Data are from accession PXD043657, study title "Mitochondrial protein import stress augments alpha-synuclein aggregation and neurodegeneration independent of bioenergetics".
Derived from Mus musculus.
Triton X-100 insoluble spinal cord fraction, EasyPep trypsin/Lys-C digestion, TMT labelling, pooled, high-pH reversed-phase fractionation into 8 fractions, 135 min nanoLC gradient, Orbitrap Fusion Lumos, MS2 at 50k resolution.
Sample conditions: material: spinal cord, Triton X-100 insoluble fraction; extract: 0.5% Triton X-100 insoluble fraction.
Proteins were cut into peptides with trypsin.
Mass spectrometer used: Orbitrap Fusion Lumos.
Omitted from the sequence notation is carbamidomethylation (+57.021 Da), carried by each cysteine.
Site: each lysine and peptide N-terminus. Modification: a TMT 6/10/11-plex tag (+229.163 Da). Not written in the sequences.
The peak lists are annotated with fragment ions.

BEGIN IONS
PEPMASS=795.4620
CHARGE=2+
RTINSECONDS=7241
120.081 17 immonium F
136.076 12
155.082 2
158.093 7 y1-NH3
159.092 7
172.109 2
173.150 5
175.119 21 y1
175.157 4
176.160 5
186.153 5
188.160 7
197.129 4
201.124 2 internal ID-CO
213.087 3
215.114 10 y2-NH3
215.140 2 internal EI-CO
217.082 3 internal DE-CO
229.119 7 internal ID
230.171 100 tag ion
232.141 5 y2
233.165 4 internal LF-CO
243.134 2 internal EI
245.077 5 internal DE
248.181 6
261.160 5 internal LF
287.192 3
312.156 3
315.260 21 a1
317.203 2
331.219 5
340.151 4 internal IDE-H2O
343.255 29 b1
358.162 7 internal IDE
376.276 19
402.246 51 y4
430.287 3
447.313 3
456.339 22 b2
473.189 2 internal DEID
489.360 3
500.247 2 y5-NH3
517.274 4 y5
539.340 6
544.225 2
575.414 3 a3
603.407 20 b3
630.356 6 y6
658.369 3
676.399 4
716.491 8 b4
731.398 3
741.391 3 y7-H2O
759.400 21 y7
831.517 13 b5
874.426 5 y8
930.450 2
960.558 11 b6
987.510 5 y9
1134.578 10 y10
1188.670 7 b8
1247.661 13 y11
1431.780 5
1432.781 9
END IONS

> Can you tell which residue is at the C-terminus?
Arginine [R].

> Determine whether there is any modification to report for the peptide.
No, none to report.

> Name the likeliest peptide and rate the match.
ILFIDEIDAVGR
Posterior probability: 0.99

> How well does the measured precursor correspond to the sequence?
Theoretical m/z = 795.4587, thus error = +4.2 ppm.